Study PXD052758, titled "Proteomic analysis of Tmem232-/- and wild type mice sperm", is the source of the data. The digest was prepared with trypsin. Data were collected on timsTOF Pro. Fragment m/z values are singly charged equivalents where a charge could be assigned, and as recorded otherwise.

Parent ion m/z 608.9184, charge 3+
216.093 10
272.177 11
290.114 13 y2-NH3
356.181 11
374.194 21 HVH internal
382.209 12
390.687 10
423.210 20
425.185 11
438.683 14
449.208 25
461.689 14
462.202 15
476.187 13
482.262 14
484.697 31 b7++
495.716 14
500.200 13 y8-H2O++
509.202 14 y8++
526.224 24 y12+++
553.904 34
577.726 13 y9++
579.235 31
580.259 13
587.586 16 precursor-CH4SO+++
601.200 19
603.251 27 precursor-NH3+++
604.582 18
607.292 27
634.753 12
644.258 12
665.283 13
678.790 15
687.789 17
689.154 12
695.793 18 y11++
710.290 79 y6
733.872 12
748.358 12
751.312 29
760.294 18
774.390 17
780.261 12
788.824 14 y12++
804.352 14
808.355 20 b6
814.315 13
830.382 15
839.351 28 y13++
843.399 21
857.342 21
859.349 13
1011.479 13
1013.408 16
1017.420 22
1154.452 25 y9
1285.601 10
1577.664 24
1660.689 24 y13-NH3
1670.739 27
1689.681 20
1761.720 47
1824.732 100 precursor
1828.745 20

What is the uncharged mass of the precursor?
The neutral mass is 1823.733 Da, from (m/z − 1.00728) × 3.

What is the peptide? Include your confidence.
{"M(ox)TWHVHC(cam)FTC(cam)AAC(cam)K": "99%"}